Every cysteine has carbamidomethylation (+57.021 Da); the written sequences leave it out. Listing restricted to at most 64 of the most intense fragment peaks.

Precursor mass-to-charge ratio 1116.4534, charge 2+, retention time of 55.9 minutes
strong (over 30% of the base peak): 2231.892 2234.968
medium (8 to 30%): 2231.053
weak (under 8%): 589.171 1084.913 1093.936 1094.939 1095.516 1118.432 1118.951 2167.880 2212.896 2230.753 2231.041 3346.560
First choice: [-17.0265]-QGSDGCFM[+15.9949]QEGTLYHIDM[+15.9949]K (0.60)
Peaks accounted for:
- precursor, 2231.892

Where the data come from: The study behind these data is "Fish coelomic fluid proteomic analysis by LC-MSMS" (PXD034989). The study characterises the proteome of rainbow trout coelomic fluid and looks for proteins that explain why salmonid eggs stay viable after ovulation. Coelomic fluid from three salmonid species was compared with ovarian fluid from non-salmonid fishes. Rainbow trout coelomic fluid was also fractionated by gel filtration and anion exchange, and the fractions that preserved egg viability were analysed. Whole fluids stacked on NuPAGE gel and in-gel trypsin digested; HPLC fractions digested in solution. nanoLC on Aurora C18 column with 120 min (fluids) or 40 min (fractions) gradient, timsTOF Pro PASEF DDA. Proteins were digested with trypsin. Measurements were performed with timsTOF Pro as the instrument.